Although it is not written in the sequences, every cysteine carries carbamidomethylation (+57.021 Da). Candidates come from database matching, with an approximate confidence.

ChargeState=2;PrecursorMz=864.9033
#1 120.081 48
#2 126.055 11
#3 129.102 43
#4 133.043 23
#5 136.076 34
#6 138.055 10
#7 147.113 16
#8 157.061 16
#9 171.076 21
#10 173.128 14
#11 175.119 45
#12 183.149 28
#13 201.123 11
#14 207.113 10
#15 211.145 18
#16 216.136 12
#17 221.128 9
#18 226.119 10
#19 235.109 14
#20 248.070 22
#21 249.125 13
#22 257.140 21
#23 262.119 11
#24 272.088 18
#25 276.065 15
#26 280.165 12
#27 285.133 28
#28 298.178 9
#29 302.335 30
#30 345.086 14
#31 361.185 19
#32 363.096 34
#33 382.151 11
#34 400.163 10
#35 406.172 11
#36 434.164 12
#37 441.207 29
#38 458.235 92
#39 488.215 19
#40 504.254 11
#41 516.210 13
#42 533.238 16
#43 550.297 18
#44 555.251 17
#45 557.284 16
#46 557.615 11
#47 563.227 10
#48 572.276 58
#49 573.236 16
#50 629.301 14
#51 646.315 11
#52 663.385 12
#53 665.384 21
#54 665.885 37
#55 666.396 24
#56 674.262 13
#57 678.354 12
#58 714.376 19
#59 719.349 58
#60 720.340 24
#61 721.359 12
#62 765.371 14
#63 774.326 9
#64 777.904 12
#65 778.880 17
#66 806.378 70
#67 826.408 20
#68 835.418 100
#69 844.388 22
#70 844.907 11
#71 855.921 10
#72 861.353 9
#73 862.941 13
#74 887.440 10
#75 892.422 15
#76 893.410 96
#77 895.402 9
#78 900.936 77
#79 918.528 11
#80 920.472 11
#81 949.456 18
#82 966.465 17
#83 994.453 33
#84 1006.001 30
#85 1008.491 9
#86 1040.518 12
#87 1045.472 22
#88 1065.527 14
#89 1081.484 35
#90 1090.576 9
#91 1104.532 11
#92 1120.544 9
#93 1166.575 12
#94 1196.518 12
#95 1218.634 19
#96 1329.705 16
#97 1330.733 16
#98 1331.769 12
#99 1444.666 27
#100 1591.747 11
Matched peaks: 175.12 y1; 504.25 y4; 720.34 y6; 966.47 y8; 1065.53 y9; 1166.58 y10; 1444.67 y12; 1591.75 y13; 285.13 b2; 400.16 b3; 563.23 b4; 949.46 y8-NH3; 382.15 b3-H2O; 257.14 a2; 120.08 F immonium; 136.08 Y immonium
Proposed peptides: {"HFDYTVFVTDQNSR": "99%"}
Calculated monoisotopic mass: 1727.7903 Da
Mass error: +1.0 ppm
Share of listed intensity explained: 16%
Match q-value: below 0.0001
Precursor neutral mass: 1727.792 Da
Stretches of unproven order: F7-V8, T9-D10, Q11-S13

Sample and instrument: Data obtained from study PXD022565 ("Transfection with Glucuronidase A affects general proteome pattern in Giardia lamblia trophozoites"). Organism(s): Giardia duodenalis assemblage B. Recorded for this sample: strain: WBC6; material: trophozoites; genotype: wild type (untransfected); medium: modified TYI-S-33. enzyme=trypsin. Acquired on Q Exactive HF with HCD.